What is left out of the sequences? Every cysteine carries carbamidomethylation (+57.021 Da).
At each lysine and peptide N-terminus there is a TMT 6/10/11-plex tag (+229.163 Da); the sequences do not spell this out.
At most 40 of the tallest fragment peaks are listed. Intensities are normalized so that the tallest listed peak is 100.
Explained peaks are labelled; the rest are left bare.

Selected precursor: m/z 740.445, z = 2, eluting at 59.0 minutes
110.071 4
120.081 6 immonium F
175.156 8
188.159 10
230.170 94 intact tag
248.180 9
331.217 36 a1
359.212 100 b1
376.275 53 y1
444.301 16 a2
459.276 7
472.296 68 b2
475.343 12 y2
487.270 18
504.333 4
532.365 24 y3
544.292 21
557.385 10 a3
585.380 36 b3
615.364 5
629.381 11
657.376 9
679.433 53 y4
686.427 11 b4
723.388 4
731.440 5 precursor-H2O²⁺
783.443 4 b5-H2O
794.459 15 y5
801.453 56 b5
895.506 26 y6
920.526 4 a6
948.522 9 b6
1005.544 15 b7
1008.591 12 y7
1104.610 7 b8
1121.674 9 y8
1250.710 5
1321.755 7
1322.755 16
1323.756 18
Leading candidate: ELITDFGVK, probability 0.99
Modified residues: only the fixed ones | Monoisotopic mass: 1478.8750 Da | Share of listed intensity explained: 81% | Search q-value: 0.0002 | Order not shown by the fragments: none

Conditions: Enzyme used for proteolysis: trypsin.